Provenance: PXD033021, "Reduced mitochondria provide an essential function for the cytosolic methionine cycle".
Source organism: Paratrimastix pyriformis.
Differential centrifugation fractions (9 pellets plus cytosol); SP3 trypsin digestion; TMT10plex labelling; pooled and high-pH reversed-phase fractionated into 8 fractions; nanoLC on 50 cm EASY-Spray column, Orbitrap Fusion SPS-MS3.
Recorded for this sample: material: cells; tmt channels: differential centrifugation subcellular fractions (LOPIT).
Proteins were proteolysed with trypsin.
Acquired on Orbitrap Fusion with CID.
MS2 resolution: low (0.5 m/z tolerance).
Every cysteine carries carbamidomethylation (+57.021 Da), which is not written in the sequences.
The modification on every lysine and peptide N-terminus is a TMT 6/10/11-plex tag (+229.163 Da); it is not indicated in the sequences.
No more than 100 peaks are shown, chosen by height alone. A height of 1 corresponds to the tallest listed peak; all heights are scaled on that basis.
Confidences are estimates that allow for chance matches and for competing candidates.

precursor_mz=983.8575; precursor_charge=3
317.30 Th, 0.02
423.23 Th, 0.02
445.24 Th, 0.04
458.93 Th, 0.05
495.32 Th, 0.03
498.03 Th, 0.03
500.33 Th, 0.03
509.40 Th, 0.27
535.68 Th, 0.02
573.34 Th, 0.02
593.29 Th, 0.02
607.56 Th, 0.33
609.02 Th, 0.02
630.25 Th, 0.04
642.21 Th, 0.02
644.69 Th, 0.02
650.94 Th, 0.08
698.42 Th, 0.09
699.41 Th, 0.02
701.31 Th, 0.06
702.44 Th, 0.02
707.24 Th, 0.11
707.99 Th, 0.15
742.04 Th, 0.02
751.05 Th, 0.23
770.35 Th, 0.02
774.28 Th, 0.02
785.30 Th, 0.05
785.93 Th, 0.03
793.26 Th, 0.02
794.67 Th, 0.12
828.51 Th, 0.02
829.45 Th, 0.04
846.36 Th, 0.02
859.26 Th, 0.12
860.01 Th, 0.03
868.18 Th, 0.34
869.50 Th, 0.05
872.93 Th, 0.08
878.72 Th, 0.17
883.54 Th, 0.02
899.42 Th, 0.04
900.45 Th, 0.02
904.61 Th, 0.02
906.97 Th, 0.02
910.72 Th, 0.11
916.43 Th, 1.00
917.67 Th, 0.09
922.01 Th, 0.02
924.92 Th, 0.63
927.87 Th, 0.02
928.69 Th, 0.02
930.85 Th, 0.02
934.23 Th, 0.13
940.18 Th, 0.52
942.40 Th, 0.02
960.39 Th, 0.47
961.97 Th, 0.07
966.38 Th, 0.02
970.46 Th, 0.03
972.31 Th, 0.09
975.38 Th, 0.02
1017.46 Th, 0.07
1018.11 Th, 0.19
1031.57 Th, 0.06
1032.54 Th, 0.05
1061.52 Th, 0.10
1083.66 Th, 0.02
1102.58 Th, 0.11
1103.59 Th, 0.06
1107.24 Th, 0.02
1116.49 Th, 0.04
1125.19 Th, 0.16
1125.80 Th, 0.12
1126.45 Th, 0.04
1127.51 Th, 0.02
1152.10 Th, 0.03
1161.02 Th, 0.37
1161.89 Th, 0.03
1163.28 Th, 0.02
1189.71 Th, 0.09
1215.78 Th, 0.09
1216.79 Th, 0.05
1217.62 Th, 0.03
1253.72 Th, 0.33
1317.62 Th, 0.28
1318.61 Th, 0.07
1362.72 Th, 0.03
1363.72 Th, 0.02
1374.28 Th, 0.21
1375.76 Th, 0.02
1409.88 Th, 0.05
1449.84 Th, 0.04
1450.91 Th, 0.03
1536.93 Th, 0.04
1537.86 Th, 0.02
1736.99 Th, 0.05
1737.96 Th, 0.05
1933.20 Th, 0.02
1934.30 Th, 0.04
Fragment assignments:
916.43  y9
924.92  b13²⁺
960.39  b14²⁺
1161.02  b18²⁺
868.18  b12²⁺
607.56  b7²⁺
1317.62  b21²⁺
509.40  b5²⁺
751.05  b10²⁺
1125.19  b17²⁺
794.67  b11²⁺
859.26  b12-H2O²⁺
1102.58  y11
707.24  b9²⁺
1061.52  b16²⁺
698.42  b2-H2O
1215.78  y12
650.94  b8²⁺
1103.59  y11+i
701.31  y7
1031.57  y10
1216.79  y12+i
458.93  b4²⁺
1032.54  y10+i
1737.96  y17+i
1736.99  y17
445.24  y4
630.25  y6
1449.84  y14
829.45  y8
1450.91  y14+i
1362.72  y13
423.23  b3²⁺
317.30  y3
702.44  y7+i
699.41  b2-H2O+i
1363.72  y13+i
573.34  y5
Sequence: KEEATPVSLSSFLADSQAGQQLAN
Est. probability: 99%
PTMs: only the fixed ones | Calculated monoisotopic mass: 2948.5497 Da | Precursor mass error: +0.3 ppm | Intensity explained: 61% | Backbone bonds with an ion: 18 of 23 | Protein: Hyaluronan/mRNA-binding protein domain-containing protein (PAPYR_10430, A0ABQ8U5Z8) | Species: Paratrimastix pyriformis | Termini: one end was not made by the enzyme